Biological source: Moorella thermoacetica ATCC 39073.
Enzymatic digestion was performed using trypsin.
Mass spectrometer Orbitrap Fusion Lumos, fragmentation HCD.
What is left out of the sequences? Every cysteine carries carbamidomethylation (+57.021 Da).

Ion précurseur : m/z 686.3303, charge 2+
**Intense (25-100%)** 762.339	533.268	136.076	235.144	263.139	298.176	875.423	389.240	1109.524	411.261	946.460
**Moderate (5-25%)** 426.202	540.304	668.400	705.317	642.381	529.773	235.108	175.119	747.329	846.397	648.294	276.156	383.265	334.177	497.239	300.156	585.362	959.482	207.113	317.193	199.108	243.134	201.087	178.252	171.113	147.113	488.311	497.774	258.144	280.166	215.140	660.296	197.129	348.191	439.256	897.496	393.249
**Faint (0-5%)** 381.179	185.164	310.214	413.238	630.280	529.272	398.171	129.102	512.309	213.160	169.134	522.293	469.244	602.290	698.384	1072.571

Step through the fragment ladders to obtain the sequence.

From precursor m/z 686.3303 and charge 2+, the neutral mass comes to 1370.646 Da.

We read the y series from the C-terminus, starting from water plus a proton (19.018):
y1 175.119: +156.101 = R
y3 317.193: +142.074 = possibly A + A
y5 533.268: +216.075 = a gap that fits D + T, or E + S (order open)
y6 648.294: +115.026 = possibly D
y7 705.317: +57.023 = G
y8 762.339: +57.022 = G
y9 875.423: +113.084 = L/I
y10 946.460: +71.037 = A
y11 1109.524: +163.064 = Y
Remainder from the last y ion to MH+: 262.13 = a gap that fits V + Y (order open)

b ladder, read from the N-terminal end, beginning with a proton (1.007):
b2 263.139: +262.132 = a gap that fits V + Y (order open)
b3 426.202: +163.063 = Y
b4 497.239: +71.037 = A

These steps get as far as [262.132]YALGG[115.026][216.075][142.074]R, leaving the gaps open. Each L may be isoleucine.

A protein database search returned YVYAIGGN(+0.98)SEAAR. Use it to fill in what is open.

- YV: calculated 262.132, observed 262.132
- N(+0.98): calculated 115.027, observed 115.026
- SE: calculated 216.075, observed 216.075
- AA: calculated 142.074, observed 142.074
The whole peptide comes to 1370.647 Da, against 1370.646 measured.

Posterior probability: 99%
Matched peaks:
ion	m/z
y8+	762.339
y5+	533.268
imm. Y	136.076
a2+	235.144
b2+	263.139
y9+	875.423
y11+	1109.524
y10+	946.460
b3+	426.202
y7+	705.317
internal YA	235.108
y1+	175.119
y6+	648.294
internal VYA	334.177
b4+	497.239
internal YA-CO	207.113
y3+	317.193
internal EA	201.087
internal IG	171.113
internal YAI	348.191
y6-H2O+	630.280
a4+	469.244